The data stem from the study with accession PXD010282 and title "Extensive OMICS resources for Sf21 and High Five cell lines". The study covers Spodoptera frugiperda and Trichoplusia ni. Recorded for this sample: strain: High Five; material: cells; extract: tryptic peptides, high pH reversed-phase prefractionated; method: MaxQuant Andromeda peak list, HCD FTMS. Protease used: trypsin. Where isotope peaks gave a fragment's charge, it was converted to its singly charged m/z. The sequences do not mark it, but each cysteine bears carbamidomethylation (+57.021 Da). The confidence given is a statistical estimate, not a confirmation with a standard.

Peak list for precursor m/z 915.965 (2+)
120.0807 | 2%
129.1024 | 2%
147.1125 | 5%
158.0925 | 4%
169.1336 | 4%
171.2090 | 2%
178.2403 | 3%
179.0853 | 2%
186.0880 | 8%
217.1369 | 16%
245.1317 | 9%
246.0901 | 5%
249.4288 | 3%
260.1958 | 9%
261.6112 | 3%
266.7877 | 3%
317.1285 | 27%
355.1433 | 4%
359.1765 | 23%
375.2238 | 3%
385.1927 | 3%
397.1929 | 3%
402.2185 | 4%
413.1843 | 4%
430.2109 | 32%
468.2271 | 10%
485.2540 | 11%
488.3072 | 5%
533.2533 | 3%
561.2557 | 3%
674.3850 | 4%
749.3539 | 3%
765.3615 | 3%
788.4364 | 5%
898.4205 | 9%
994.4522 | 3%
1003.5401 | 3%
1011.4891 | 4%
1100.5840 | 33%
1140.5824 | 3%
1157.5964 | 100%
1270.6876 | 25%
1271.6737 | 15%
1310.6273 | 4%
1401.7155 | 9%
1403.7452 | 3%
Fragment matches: 147.1125 [y1], 260.1958 [y2], 375.2238 [y3], 488.3072 [y4], 674.3850 [y5], 788.4364 [y6], 1003.5401 [y8], 1100.5840 [y9], 1157.5964 [y10], 1270.6876 [y11], 1401.7155 [y12], 245.1317 [b2], 359.1765 [b3], 430.2109 [b4], 561.2557 [b5], 129.1024 [y1-H2O], 1140.5824 [y10-NH3], 413.1843 [b4-NH3], 898.4205 [b9-NH3], 217.1369 [a2], 402.2185 [a4], 533.2533 [a5], 158.0925 [internal NA-CO], 186.0880 [internal NA], 246.0901 [internal MN], 317.1285 [internal MNA]
Possible peptides:
1. LMNAMIGPSQNWLDLK [99%]
PTMs: none | Formula: C81H131N21O23S2 | Monoisotopic mass: 1829.9168 Da | Explained intensity: 80% | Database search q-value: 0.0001 | Neutral mass: 1829.915 Da